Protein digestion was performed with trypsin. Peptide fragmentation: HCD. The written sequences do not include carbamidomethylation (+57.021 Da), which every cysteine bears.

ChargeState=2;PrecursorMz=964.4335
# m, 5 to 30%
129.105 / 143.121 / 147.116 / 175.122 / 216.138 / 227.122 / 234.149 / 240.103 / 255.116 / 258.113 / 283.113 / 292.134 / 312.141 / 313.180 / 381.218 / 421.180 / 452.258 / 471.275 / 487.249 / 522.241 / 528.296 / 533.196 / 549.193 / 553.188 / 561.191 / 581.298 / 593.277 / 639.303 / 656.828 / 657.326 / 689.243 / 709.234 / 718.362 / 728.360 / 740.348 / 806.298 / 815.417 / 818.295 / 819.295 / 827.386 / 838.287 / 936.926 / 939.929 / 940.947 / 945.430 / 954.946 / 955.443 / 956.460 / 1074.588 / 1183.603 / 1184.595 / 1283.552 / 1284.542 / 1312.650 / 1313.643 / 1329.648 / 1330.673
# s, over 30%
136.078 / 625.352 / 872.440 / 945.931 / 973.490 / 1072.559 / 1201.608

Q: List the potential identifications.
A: QFCYQEVTGPHEAFSK
Estimated confidence: 0.99

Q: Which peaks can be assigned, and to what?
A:
- 147.116: y1
- 234.149: y2
- 381.218: y3
- 452.258: y4
- 581.298: y5
- 718.362: y6
- 815.417: y7
- 872.440: y8
- 973.490: y9
- 487.249: y9²⁺
- 1072.559: y10
- 1201.608: y11
- 129.105: y1-H2O
- 216.138: y2-H2O
- 956.460: y9-NH3
- 1183.603: y11-H2O
- 1312.650: y12-NH3
- 656.828: y12-NH3²⁺
- 955.443: precursor-H2O²⁺
- 240.103: int. QE-H2O
- 258.113: int. QE
- 292.134: int. YQ
- 421.180: int. YQE
- 136.078: imm. Y
- 657.326: y12-NH3²⁺ 13C
- 1313.643: y12-NH3 13C

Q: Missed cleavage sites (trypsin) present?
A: Missed sites: 0.